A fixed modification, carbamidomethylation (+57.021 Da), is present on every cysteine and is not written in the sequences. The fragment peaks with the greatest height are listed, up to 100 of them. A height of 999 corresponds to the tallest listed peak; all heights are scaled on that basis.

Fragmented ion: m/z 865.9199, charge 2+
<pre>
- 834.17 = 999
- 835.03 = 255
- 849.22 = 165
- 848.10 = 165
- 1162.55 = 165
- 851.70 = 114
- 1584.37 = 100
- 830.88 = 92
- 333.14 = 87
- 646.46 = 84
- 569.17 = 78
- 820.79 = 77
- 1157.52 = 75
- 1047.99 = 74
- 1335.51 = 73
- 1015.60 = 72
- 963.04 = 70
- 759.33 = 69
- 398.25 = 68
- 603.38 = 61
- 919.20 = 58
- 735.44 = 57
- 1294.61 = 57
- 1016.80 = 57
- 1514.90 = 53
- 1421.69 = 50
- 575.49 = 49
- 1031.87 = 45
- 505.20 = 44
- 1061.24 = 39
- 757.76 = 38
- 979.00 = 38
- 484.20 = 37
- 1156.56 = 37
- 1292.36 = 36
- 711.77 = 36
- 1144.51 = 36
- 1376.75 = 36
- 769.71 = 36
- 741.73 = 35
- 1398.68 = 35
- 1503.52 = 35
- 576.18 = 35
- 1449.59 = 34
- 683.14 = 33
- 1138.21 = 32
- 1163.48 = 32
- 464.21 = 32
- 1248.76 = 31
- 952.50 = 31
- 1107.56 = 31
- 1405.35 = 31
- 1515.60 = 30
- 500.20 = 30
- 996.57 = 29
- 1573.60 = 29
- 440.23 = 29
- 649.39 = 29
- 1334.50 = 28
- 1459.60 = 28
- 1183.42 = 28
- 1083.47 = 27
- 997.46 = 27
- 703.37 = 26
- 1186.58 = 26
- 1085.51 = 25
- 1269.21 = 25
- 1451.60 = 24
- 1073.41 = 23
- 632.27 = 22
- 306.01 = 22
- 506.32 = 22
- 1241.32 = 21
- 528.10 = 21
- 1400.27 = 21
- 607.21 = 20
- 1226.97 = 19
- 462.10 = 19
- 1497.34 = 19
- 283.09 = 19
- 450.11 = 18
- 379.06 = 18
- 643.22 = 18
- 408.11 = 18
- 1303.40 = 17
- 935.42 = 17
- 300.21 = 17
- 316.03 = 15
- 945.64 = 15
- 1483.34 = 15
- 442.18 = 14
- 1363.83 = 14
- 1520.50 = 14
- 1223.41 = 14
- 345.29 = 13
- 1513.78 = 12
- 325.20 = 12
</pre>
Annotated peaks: 1162.55 [y10], 333.14 [y3], 646.46 [y6 or y11(2+)], 569.17 [b4], 1015.60 [y9], 759.33 [y7], 1156.56 [b9], 1144.51 [y10-H2O], 1398.68 [b11], 1163.48 [y10+i], 440.23 [b3], 1085.51 [b8]
Best hit: M[+15.9949]YEEFKQLALEDAK
How sure: 0.99
PTMs: oxidation on M1 | Formula: C77H119N17O26S | Error: +1.1 ppm | Share of listed intensity explained: 15% | Protein: La-related protein 1 (LARP1, Q6PKG0)

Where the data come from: The sample is from Homo sapiens. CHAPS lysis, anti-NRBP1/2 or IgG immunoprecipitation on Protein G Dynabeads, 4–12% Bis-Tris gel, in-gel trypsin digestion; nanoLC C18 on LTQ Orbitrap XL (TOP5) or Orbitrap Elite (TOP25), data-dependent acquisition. Recorded for this sample: strain: MCF-7; material: cells; extract: immunoprecipitate, in-gel trypsin digest. Enzymatic digestion was performed using trypsin. Fragment m/z values are accurate only to about 0.5.